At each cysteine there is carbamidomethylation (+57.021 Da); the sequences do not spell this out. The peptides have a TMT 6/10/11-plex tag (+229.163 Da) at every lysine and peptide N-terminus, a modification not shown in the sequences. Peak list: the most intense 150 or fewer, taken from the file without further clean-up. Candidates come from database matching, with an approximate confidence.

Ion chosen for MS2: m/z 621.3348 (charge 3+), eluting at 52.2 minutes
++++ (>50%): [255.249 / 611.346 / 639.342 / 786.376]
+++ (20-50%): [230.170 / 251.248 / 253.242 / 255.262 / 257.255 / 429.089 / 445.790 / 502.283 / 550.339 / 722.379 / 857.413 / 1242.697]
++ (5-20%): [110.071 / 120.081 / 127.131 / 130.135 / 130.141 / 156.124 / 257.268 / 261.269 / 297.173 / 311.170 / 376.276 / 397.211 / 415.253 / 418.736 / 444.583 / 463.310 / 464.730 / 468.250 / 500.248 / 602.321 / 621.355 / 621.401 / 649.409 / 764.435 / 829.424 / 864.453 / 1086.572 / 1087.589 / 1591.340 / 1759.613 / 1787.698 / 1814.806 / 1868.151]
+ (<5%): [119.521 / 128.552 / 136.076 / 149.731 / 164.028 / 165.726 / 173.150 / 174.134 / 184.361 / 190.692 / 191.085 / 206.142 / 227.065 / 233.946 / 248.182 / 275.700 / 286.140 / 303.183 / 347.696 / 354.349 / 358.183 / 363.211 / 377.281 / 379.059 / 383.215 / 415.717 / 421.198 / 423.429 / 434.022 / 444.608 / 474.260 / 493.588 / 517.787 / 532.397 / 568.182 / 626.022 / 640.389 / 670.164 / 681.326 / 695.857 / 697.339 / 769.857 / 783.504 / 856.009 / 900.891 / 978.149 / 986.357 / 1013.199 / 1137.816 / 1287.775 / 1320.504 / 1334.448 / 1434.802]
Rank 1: GQSHM[+15.9949]AAAVDVSSK
Est. probability: 99%
Runners-up: n/a
Formula: C72[13C]8H134N20[15N]2O26S | Error: +3.0 ppm | Intensity explained: 43% | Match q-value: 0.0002 | Protein: (3R)-3-hydroxyacyl-CoA dehydrogenase (A0A3Q2DX94) | Protein positions: 75-88 | Organism: Cyprinodon variegatus | Precursor neutral mass: 1860.983 Da | Residues whose order the peaks leave open: G1-Q2
Ion assignments:
| m/z | ion |
|---|---|
| 110.07 | imm H |
| 127.13 | tag reporter |
| 130.14 | tag reporter |
| 130.14 | tag reporter |
| 230.17 | whole tag |
| 286.14 | internal AVD |
| 311.17 | b4-H2O++ |
| 376.28 | y1 |
| 377.28 | y1 13C |
| 415.25 | b2 |
| 463.31 | y2 |
| 464.73 | b7++ |
| 500.25 | b8++ |
| 502.28 | b3 |
| 550.34 | y3 |
| 611.35 | a4 |
| 639.34 | b4 |
| 649.41 | y4 |
| 722.38 | b5-CH4SO |
| 764.44 | y5 |
| 786.38 | b5 |
| 829.42 | a6 |
| 857.41 | b6 |
| 864.45 | b7-CH4SO |

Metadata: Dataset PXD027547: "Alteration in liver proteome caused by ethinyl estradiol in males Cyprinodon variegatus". The sample analysed here came from Cyprinodon variegatus. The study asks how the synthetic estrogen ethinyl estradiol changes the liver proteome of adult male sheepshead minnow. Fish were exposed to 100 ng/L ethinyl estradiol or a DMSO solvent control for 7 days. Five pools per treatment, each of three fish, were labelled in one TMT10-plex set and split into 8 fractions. Experimental condition: run type: fraction series; material: liver; sex: male; TMT mix: 5 ethinyl estradiol 100 ng/L pools and 5 solvent control (DMSO) pools; time: 7 days exposure. Protease for the digest: trypsin. Instrument: LTQ Orbitrap Elite.